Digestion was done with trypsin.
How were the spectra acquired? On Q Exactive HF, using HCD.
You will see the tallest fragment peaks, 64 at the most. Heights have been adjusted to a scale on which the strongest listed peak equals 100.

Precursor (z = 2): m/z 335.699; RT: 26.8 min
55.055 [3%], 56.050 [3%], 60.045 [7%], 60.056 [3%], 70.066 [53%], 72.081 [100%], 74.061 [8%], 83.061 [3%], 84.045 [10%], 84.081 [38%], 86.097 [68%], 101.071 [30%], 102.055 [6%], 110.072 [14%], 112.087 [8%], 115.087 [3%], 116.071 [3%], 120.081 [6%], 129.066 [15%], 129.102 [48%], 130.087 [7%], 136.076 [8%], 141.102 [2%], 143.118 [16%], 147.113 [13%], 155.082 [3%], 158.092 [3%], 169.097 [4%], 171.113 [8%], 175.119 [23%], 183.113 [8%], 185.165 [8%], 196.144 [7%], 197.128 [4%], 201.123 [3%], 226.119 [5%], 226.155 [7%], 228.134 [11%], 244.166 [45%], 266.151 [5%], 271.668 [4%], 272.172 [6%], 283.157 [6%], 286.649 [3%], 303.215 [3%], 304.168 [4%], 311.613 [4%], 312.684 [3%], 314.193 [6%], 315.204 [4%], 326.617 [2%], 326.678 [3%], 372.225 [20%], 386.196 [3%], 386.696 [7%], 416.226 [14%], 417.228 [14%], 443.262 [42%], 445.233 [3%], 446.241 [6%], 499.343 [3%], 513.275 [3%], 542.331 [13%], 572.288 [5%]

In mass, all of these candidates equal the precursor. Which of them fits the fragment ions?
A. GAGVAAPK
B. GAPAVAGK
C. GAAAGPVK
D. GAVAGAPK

The answer is D. Matched b and y ions by option: 6 for A, 5 for B, 4 for C and 9 for D.

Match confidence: 0.99
Peaks accounted for: imm. P = 70.07; imm. V = 72.08; imm. K-NH3 = 84.08; a2 = 101.07; b2 = 129.07; y1-H2O = 129.10; y1-NH3 = 130.09; int AP-CO = 141.10; int AV-CO = 143.12; y1 = 147.11; int AP = 169.10; int AV = 171.11; int GAP = 226.12; y2-H2O = 226.16; b3 = 228.13; y2 = 244.17; y6(2+) = 271.67; y3 = 315.20; y4 = 372.23; y5 = 443.26; y6 = 542.33